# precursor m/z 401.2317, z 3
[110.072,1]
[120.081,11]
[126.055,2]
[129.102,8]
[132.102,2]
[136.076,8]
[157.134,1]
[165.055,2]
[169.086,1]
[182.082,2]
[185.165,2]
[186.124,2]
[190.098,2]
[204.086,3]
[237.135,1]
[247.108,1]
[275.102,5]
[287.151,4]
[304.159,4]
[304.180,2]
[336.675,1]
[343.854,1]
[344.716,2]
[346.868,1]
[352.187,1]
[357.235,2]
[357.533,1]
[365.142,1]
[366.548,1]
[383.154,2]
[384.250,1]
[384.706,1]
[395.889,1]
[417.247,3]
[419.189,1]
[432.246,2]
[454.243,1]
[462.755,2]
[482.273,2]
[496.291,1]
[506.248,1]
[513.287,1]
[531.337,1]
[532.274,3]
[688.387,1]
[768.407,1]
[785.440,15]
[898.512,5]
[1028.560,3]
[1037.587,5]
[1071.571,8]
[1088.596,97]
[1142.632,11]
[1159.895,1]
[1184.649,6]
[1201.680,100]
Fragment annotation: 132.10 y1 +L; 417.25 y3 +ER; 532.27 y4 +D; 898.51 y7 +LPR; 304.18 b2 +FR; 785.44 b6; 1037.59 y8-17; 287.15 b2-17; 1201.68 prec; 120.08 imm. F
Leading candidate: FRLPRDERL
Match confidence: good
Modifications: none; Chemical formula: C53H88N18O14; Calculated mass: 1200.6727 Da; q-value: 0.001; Protein: TBC1 domain family member 9B (TBC1D9B, Q66K14); Protein's organism: Homo sapiens; Neutral mass: 1200.673 Da; Order taken from the database: F1-R2, L3-R5, E7-R8

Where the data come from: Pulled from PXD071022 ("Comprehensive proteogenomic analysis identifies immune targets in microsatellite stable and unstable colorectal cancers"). Organism(s): Homo sapiens. Recorded for this sample: material: primary tumor tissue (colon); clinical group: colorectal adenocarcinoma; extract: HLA class I peptides (W6/32 immunoprecipitation). Digestion: none; peptides measured without protease treatment. The measurements were made on Orbitrap Ascend.